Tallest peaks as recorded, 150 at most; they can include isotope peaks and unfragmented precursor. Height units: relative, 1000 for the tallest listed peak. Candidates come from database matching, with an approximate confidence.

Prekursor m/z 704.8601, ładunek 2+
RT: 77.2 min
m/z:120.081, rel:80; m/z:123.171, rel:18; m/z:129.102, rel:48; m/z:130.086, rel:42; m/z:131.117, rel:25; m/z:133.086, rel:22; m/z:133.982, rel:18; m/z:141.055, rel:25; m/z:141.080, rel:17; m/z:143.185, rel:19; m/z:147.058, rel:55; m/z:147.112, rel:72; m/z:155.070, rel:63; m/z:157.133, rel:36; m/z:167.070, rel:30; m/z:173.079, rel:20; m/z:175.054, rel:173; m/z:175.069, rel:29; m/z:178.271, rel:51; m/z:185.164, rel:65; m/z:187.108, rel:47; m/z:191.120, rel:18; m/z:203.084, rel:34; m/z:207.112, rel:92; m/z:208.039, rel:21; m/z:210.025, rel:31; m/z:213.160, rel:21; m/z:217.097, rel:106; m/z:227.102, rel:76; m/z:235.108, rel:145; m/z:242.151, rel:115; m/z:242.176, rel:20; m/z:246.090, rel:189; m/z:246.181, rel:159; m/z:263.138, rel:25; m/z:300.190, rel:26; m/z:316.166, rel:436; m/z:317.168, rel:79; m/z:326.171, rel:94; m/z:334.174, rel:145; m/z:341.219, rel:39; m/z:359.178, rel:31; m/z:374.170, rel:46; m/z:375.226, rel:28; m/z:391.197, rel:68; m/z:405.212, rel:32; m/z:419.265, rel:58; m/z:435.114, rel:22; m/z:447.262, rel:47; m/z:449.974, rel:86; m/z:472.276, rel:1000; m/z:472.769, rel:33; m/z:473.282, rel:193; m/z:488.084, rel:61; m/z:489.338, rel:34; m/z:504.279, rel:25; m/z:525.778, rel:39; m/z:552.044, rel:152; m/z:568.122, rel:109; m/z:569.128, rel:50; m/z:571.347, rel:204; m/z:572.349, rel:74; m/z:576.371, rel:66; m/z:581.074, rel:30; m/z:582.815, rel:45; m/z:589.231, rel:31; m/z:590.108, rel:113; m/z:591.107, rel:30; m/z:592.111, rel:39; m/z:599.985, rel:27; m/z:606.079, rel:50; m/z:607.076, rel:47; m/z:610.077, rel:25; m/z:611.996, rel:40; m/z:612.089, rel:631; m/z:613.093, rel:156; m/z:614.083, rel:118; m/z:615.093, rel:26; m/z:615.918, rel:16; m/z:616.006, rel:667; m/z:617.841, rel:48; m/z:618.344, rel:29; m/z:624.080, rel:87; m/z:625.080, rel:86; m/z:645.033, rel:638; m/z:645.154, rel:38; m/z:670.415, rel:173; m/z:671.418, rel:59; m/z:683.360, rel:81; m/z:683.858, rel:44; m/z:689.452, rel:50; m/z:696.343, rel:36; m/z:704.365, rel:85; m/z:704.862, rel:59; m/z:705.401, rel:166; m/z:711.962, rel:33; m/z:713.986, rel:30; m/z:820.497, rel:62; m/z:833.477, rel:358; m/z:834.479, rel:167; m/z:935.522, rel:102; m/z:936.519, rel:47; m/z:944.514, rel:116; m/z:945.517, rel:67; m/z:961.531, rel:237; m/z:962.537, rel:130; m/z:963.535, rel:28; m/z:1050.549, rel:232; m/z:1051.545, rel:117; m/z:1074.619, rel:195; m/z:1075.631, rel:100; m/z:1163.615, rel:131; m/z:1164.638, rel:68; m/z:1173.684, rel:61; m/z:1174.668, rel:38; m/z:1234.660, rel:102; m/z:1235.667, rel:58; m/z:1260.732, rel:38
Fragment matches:
mz,ion
1050.55,y9
246.09,b2
175.05,b1
1051.55,y9 13C
935.52,y8
1234.66,y11
147.11,y1
576.37,y5
820.50,y7
704.86,parent++
1235.67,y11 13C
147.06,a1
689.45,y6
617.84,y11++
129.10,y1-H2O
936.52,y8 13C
130.09,y1-NH3
525.78,y9++
696.34,parent-NH3++
489.34,y4
589.23,b5
359.18,b3
618.34,y11++ 13C
Rank 1: (carb)-MALDDMISTLKK (confidence 0.85)
Modified residues: carbamylation on the N-terminus
Explained intensity: 15%
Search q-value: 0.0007
Protein match: T-complex protein 1 subunit gamma (Cct3, P80318)
Position in protein: 128-139
Taxon: Mus musculus
Precursor neutral mass: 1407.706 Da
Order not shown by the fragments: T9-K11

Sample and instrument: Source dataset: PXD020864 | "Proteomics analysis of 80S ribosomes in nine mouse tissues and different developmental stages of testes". Source organism: Mus musculus. Cleaved with trypsin. Tandem mass spectra were obtained on Orbitrap Fusion Lumos by means of HCD fragmentation.